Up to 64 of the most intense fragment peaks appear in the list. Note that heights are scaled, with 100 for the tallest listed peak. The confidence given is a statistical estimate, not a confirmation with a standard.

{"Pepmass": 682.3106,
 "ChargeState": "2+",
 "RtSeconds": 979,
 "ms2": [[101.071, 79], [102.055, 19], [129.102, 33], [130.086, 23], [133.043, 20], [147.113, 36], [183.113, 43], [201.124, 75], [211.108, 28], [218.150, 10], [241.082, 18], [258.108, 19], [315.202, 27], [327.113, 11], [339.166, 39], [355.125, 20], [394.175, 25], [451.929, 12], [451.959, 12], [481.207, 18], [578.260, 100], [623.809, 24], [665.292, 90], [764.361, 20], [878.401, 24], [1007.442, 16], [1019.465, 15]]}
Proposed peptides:
#1 EVQENVSPSC(+57.02)SK [confident]
Mods: carbamidomethylation on C10
Intensity explained: 78%
Cleavages seen: 8 of 11
Protein's organism: Equus caballus
Annotated peaks: [(101.07, "imm Q"), (102.06, "a1"), (129.10, "y1-H2O"), (130.09, "y1-NH3"), (133.04, "imm C(cam)"), (147.11, "y1"), (201.12, "a2"), (211.11, "b2-H2O"), (258.11, "QE internal"), (339.17, "b3-H2O"), (394.18, "y3"), (481.21, "y4"), (578.26, "y5"), (665.29, "y6"), (764.36, "y7"), (878.40, "y8"), (1007.44, "y9")]

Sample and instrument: The sample under study is from Equus caballus. Experimental condition: material: synovial fluid; extract: ProteoMiner depleted. Proteolysis: trypsin. The measurements were made on Q Exactive.